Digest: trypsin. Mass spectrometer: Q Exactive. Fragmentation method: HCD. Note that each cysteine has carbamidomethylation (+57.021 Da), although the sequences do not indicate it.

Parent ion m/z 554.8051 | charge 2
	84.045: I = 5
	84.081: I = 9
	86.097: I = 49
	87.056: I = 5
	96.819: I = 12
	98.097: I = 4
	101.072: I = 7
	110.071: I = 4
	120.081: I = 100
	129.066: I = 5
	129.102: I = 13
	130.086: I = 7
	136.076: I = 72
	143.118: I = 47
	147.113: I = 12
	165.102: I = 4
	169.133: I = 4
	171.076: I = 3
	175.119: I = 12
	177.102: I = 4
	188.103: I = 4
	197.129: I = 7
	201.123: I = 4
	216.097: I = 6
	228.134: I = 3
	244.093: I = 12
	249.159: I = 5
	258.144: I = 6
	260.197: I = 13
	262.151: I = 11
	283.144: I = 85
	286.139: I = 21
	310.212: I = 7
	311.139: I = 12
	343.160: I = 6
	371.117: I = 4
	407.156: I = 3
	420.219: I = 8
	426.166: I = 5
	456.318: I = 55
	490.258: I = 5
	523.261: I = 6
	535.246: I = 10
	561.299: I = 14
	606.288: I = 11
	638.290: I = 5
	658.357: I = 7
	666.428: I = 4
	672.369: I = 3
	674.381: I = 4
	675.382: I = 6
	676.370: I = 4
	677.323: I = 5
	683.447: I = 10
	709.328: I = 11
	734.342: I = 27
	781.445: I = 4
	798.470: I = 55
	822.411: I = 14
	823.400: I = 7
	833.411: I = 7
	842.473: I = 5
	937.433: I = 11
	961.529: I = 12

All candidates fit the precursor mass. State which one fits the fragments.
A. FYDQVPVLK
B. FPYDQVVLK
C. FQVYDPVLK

A, that is, FYDQVPVLK.

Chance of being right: 99%
Marked peaks:
imm(F) 120.081
a2 283.144
imm(Y) 136.076
y7 798.470
y4 456.318
imm(L/I) 86.097
y1-H2O 129.102
y2 260.197
y8 961.529
b2 311.139
y1 147.113
internal DQ 244.093
y6 683.447
imm(K-NH3) 84.081
imm(Q) 101.072
internal PVL 310.212
y1-NH3 130.086
internal VP 197.129
internal DQ-CO 216.097
internal DQV 343.160
b3 426.166
imm(Q-NH3) 84.045
internal VP-CO 169.133
y7-NH3 781.445
internal QV 228.134
internal YDQ 407.156